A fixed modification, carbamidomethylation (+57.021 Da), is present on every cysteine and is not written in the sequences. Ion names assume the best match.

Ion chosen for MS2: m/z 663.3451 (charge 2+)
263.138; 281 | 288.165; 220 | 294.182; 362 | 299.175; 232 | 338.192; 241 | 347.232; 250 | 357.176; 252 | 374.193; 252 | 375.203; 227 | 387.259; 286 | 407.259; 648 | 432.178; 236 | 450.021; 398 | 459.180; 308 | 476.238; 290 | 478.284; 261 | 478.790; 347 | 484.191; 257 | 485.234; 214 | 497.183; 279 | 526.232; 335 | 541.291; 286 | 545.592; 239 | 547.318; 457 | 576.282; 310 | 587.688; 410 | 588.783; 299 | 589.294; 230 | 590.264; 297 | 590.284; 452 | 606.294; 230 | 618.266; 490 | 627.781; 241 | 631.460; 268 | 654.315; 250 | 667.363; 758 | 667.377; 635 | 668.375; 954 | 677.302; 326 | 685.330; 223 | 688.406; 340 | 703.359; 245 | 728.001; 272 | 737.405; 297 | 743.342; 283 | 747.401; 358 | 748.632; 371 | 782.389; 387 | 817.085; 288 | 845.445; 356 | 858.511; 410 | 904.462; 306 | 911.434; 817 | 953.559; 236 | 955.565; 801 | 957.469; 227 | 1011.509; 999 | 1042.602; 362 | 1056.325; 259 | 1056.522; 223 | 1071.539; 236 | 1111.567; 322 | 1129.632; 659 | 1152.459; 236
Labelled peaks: 294.182 [y2+ +FK], 407.259 [y3+ +L], 667.377 [y5+ +PY], 782.389 [y6+ +D], 911.434 [y7+ +E], 1111.567 [y9+ +TV]
Candidate peptides: {"LTTVEDPYLFK": "fair, 80%"}

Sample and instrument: Proteins were proteolysed with trypsin. Mass spectrometer used: timsTOF Pro.